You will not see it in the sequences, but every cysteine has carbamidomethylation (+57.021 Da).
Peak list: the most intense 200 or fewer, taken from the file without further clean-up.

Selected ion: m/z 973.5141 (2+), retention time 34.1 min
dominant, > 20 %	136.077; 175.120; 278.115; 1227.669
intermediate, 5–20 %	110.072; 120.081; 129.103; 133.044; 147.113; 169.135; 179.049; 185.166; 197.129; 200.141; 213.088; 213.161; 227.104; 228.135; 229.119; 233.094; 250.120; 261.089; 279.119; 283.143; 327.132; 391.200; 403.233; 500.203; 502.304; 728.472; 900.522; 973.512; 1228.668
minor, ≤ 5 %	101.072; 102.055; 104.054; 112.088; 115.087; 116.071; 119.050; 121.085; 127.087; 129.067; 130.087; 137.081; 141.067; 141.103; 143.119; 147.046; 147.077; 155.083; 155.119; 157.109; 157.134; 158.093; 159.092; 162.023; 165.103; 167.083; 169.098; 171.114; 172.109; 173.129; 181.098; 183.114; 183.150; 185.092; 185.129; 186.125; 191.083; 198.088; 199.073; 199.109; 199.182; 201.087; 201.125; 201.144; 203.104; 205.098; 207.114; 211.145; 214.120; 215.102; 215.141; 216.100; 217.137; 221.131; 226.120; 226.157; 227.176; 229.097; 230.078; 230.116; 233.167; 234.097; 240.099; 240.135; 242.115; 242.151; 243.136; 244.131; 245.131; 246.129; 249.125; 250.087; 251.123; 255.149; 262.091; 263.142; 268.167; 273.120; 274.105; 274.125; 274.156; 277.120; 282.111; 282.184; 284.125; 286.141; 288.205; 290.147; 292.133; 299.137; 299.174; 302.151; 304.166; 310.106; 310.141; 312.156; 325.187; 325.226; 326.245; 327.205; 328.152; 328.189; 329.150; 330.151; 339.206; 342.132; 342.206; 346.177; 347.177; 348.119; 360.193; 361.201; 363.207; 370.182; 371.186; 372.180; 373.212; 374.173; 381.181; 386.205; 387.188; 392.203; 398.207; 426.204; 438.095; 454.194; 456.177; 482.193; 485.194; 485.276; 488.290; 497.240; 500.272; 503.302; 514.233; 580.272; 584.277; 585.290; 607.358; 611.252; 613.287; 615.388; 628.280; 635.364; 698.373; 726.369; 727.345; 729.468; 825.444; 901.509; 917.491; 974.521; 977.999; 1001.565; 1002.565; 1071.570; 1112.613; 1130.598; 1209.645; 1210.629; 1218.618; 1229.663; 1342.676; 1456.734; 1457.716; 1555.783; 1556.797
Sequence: YNIVNDPETGDLIVLDR - almost certain
Mods: none
Formula: C85H136N22O30
Mass error: +17.7 ppm
Share of listed intensity explained: 58%
Bonds covered: 12 of 16
Measured neutral mass: 1945.014 Da
Order not fixed by the main ion series: Y1-N2, N5-D6, P7-E8, G10-D11
Fragment annotation:
mz,ion
102.06,imm. E
112.09,imm. R-NH3
136.08,imm. Y
137.08,imm. Y 13C
157.11,y1-H2O
158.09,y1-NH3
175.12,y1
185.09,int DP-CO
185.17,int IV-CO
186.13,int VN-CO
199.11,int PE-CO
199.18,int LI-CO
200.14,int NI-CO
201.13,int DL-CO
201.14,int NI-CO 13C
213.09,int DP
213.16,int IV
214.12,int VN
227.10,int PE
227.18,int LI
228.14,int NI
229.12,int DL
230.08,int ND
250.12,a2
251.12,a2 13C
261.09,b2-NH3
262.09,b2-NH3 13C
273.12,y2-NH3
274.11,int TGD
278.12,b2
279.12,b2 13C
286.14,int GDL
290.15,y2
310.14,int PET-H2O
326.25,int LIV
327.13,int NDP
327.21,int NIV
328.15,int PET
328.19,int VLD
329.15,int VND
330.15,int VND 13C
342.13,int DPE
342.21,int DLI
363.21,a3
374.17,b3-NH3
386.21,y3-NH3
387.19,int TGDL
391.20,b3
392.20,b3 13C
403.23,y3
426.20,int VNDP
456.18,int NDPE
485.28,y4-NH3
500.20,int PETGD
502.30,y4
613.29,int PETGDL
615.39,y5
728.47,y6
900.52,y8
1001.57,y9
1002.57,y9 13C
1112.61,y10-H2O
1209.65,y11-H2O
1210.63,y11-NH3
1227.67,y11
1228.67,y11 13C
1229.66,y11 13C2
1456.73,y13

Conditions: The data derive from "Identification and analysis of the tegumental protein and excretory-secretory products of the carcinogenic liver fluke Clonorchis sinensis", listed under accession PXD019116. Species in the dataset: Rattus norvegicus and Clonorchis sinensis. Conditions of this sample: time: adult stage. enzyme=trypsin. These spectra were measured on LTQ Orbitrap Elite.